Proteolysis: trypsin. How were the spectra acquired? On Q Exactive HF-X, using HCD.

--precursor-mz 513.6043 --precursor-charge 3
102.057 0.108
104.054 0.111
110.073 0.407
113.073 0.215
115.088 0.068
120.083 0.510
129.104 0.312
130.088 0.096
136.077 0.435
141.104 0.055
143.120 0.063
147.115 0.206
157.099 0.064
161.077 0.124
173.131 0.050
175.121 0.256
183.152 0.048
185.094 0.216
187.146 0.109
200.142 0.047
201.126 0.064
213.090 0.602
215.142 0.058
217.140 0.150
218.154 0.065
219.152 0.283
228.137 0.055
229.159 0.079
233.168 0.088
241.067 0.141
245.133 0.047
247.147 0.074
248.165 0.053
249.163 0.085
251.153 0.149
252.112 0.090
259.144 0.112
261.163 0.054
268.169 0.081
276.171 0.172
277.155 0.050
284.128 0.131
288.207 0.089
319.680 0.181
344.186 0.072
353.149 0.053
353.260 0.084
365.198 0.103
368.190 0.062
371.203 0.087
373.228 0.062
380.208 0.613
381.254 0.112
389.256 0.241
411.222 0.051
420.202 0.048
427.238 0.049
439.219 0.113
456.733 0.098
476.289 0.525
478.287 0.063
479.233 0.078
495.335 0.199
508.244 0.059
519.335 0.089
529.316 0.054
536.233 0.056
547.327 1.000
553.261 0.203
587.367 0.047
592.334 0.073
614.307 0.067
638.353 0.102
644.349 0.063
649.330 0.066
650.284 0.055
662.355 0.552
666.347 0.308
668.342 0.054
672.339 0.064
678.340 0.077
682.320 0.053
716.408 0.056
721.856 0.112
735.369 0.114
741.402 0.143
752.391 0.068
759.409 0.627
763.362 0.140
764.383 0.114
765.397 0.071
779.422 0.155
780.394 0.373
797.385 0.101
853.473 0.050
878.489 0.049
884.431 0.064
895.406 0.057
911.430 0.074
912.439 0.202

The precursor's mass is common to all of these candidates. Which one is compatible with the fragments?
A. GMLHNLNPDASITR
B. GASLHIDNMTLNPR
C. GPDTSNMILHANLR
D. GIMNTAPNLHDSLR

A, i.e. GMLHNLNPDASITR. Matches among the b and y ions: 12 for A, 2 for B, 2 for C and 2 for D.

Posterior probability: 99%
What each peak is:
  175.121 y1+
  276.171 y2+
  389.256 y3+
  476.289 y4+
  547.327 y5+
  662.355 y6+
  759.409 y7+
  380.208 y7++
  439.219 b4+
  553.261 b5+
  666.347 b6+
  780.394 b7+
  259.144 y2-NH3+
  529.316 y5-H2O+
  644.349 y6-H2O+
  741.402 y7-H2O+
  371.203 y7-H2O++
  536.233 b5-NH3+
  763.362 b7-NH3+
  161.077 a2+
  411.222 a4+
  638.353 a6+
  173.131 SI-CO internal
  185.094 PD-CO internal
  187.146 IT-CO internal
  200.142 NL-CO internal
  201.126 SI internal
  213.090 PD internal
  215.142 IT internal
  217.140 ML-CO internal
  228.137 NL internal
  245.133 ML internal
  251.153 LH internal
  252.112 HN internal
  284.128 PDA internal
  365.198 LHN internal
  478.287 LHNL internal
  104.054 immonium M
  110.073 immonium H